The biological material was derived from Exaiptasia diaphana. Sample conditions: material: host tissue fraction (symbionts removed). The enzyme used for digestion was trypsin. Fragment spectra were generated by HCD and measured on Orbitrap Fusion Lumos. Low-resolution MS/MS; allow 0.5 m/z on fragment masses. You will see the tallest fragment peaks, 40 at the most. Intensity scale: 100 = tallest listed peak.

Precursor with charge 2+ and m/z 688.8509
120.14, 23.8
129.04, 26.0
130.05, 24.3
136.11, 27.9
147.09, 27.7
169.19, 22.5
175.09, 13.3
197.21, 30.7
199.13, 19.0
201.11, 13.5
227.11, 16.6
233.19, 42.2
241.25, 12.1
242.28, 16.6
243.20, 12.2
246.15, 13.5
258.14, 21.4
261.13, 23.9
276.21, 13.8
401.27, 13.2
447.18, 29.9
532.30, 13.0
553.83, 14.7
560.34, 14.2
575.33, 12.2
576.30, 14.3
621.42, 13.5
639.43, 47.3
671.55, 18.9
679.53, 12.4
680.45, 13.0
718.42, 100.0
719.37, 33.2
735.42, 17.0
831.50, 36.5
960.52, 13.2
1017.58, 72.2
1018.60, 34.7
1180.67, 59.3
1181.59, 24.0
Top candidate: VPYGELPQFGNR
Posterior probability: 99%
Elemental formula: C63H93N17O18; Mass error: -0.9 ppm; Intensity explained: 55%; Protein match: Uncharacterized protein (A0A913YK56); Order not fixed by the main ion series: Q8-N11
Labelled peaks:
- 175.09: y1
- 621.42: y5
- 718.42: y6
- 831.50: y7
- 960.52: y8
- 1017.58: y9
- 1180.67: y10
- 639.43: y11(2+)
- 197.21: b2
- 169.19: a2
- 120.14: imm(F)
- 136.11: imm(Y)
- 719.37: y6 M+1
- 1018.60: y9 M+1
- 1181.59: y10 M+1